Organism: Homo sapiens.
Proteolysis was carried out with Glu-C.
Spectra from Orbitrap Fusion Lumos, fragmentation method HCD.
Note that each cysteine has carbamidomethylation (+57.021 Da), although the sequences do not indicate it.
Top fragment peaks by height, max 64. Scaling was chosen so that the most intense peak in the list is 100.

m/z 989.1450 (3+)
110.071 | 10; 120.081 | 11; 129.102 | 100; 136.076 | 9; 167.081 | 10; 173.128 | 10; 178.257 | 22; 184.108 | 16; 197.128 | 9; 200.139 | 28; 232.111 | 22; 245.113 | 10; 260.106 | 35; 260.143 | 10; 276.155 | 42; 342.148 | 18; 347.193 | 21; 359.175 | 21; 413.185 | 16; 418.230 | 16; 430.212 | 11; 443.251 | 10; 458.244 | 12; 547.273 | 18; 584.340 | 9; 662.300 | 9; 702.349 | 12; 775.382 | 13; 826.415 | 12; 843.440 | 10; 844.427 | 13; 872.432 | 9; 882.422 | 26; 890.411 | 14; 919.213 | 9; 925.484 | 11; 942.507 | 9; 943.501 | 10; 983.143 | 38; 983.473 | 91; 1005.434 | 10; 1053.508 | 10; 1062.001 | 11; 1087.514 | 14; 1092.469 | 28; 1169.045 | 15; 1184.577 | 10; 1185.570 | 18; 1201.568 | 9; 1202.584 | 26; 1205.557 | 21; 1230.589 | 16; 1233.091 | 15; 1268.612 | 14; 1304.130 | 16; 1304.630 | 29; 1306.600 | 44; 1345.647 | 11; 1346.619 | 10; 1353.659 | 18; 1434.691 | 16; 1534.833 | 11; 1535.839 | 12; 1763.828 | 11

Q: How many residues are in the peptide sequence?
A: A total of 27 residues.

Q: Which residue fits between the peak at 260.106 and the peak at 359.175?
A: The interval measures 99.069 and matches valine (V), residue mass 99.068.

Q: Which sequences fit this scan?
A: QMVAAKDVVMEPTMKTLSDDLDEAAKE
Match confidence: 99%

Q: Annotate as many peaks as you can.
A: y2+ +KE = 276.155; y3+ +A = 347.193; y4+ +A = 418.230; y5+ +E = 547.273; y6+ +D = 662.300; y7+ +L = 775.382; y8+ +D = 890.411; y9+ +D = 1005.434; y10+ +S = 1092.469; y11+ +L = 1205.557; y12+ +T = 1306.600; y13+ +K = 1434.691; y16+ +PTM = 1763.828; y16++ = 882.422; y19++ +VME = 1062.001; y21++ +DV = 1169.045; y22++ +K = 1233.091; y23++ +A = 1268.612; y24++ +A = 1304.130; y25++ +V = 1353.659; b2+ +QM = 260.106; b3+ +V = 359.175; b4+ +A = 430.212; b8+ = 843.440; b9+ +V = 942.507; b11+ +ME = 1202.584; b25++ = 1345.647; b3-NH3+ = 342.148; b4-NH3+ = 413.185; b8-NH3+ = 826.415; b9-NH3+ = 925.484; b11-H2O+ = 1184.577; b11-NH3+ = 1185.570; b16-NH3++ = 872.432; b20-NH3++ = 1087.514; b22-NH3++ = 1201.568; a2+ = 232.111; p-H2O+++ = 983.143; p-NH3+++ = 983.473; int(AK) = 200.139; int(MK) = 260.143; int(PTMK) = 458.244; y24++ 13C = 1304.630

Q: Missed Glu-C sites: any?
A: 1, on the C-terminal side of E23.

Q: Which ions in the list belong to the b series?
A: b2, b3, b4, b8, b9, b11 and b25.

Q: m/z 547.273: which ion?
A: The signal at m/z 547.273 corresponds to y5+, namely the last 5 residues (EAAKE), charge 1+.

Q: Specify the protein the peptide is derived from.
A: RNA cytidine acetyltransferase (NAT10, Q9H0A0), residues 917 to 943.